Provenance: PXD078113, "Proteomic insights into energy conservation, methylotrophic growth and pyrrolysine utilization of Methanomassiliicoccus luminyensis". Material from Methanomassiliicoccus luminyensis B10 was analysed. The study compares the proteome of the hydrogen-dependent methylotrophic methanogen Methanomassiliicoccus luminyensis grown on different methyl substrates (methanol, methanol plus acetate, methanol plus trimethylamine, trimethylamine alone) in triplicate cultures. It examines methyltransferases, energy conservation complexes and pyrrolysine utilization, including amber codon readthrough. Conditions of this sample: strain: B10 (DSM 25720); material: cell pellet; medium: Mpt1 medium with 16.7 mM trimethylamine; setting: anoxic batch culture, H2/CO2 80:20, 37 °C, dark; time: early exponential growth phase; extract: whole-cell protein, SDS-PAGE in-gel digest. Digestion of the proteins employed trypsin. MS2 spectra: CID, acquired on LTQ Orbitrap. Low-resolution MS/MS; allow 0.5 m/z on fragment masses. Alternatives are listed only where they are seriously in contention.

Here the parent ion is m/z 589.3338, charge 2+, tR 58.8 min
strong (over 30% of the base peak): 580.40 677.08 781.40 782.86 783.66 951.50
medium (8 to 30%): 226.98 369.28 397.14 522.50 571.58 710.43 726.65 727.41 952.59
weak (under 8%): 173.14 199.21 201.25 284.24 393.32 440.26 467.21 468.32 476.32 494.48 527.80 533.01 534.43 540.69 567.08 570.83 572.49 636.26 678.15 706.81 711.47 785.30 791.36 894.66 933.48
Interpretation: IIGIADTTFAR
Estimated probability: 99%
Chemical formula: C53H88N14O16; Monoisotopic mass: 1176.6503 Da; Precursor error: +2.4 ppm; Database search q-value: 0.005; Source protein: Riboflavin synthase (MMINT_07920, R9T956); Location: 3-13; Precursor neutral mass: 1176.653 Da
Interpreted peaks:
| m/z | ion |
|---|---|
| 199.21 | a2 |
| 226.98 | b2 |
| 284.24 | b3 |
| 369.28 | a4 |
| 393.32 | y3 |
| 397.14 | b4 |
| 440.26 | a5 |
| 494.48 | y4 |
| 533.01 | y10²⁺ |
| 580.40 | precursor-H2O²⁺ |
| 710.43 | y6 |
| 711.47 | y6 M+1 |
| 781.40 | y7 |
| 785.30 | b8 |
| 894.66 | y8 |
| 933.48 | y9-H2O |
| 951.50 | y9 |
| 952.59 | y9 M+1 |